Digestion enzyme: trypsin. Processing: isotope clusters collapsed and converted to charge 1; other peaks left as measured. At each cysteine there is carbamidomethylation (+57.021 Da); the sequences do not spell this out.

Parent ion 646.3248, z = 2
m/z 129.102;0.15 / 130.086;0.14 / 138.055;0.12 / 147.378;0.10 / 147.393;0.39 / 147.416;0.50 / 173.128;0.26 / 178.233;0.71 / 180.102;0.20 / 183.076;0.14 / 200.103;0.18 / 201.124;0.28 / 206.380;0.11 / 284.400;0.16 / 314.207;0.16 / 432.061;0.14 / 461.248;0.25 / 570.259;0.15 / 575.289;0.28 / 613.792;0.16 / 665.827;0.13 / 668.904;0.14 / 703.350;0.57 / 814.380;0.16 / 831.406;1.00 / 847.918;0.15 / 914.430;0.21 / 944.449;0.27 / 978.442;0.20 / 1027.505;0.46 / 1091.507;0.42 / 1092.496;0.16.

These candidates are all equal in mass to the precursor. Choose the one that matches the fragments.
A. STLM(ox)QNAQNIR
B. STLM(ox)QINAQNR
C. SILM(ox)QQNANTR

The answer is C, SILM(ox)QQNANTR. Ion types: b and y; matched: 0 for A, 0 for B and 7 for C.

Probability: 99%
Matched peaks: 173.128 is a2, 201.124 is b2, 314.207 is b3, 461.248 is b4, 575.289 is y5, 703.350 is y6, 814.380 is b7-NH3, 831.406 is b7, 978.442 is y8